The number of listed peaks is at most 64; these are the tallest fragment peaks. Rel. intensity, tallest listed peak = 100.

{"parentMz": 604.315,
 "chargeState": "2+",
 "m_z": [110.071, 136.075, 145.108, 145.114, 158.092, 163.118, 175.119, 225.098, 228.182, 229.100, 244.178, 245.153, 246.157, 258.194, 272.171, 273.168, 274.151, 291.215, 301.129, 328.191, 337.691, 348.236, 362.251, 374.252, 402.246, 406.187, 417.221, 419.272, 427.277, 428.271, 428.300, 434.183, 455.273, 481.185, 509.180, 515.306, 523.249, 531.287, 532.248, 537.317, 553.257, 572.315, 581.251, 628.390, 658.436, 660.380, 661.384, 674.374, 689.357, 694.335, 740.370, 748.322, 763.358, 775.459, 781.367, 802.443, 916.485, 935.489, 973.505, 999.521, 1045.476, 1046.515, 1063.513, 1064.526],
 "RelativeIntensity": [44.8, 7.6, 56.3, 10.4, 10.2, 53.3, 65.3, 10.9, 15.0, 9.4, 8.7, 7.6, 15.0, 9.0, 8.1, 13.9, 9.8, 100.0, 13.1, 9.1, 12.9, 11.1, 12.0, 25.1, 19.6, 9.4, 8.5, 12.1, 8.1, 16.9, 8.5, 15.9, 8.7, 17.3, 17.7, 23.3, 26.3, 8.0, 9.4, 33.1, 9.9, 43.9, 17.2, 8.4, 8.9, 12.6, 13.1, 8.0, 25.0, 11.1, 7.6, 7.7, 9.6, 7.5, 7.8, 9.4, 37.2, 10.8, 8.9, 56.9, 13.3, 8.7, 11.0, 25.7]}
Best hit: (+144.10)-M(+15.99)NLSAIQDR
Reliability: 90%
PTMs: an iTRAQ 4-plex tag on the N-terminus and oxidation on M1; Molecular formula: C46[13C]3H86N15[15N]O17S; Calculated mass: 1206.6149 Da; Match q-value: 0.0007; Order not shown by the fragments: S4-A5, I6-D8
Marked peaks:
* 145.108 = whole tag
* 158.092 = y(1)-NH3
* 175.119 = y(1)
* 406.187 = b(2)
* 455.273 = b(3)-CH4SO
* 531.287 = y(4)
* 572.315 = precursor-CH4SO 2+
* 689.357 = y(6)
* 802.443 = y(7)
* 916.485 = y(8)

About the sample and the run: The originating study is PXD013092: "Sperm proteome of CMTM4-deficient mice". The biological material was derived from Mus musculus. The sample: material: sperm; itraq mix: Cmtm4 knockout and wild type. The proteins underwent trypsin digestion. For these measurements the instrument was Q Exactive.